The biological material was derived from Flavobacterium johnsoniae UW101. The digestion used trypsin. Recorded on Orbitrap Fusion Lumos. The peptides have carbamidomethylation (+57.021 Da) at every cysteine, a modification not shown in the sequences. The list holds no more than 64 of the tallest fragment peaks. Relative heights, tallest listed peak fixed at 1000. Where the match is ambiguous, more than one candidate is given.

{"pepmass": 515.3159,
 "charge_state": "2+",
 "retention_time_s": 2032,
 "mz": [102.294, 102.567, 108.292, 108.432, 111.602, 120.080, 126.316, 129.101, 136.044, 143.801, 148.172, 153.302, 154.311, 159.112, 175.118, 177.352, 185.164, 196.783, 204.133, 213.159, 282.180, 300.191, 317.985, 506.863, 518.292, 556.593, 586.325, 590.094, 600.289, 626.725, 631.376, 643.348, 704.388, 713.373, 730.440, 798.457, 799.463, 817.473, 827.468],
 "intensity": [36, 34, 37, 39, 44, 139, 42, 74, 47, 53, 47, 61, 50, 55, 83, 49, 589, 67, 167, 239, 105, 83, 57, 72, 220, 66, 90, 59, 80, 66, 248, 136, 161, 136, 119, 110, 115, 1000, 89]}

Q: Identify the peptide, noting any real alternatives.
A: IVSVLTERI 0.99

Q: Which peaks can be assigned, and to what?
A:
- a2, 185.16
- b2, 213.16
- b3-H2O, 282.18
- b3, 300.19
- y4, 518.29
- y5, 631.38
- y6, 730.44
- y7-H2O, 799.46
- y7, 817.47

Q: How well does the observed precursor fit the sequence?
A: The theoretical m/z is 515.3188, which gives an error of -5.6 ppm.

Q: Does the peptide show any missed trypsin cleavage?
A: After R8; 1 in total.

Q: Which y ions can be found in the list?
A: y4, y5, y6 and y7.

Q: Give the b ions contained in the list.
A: b2 and b3.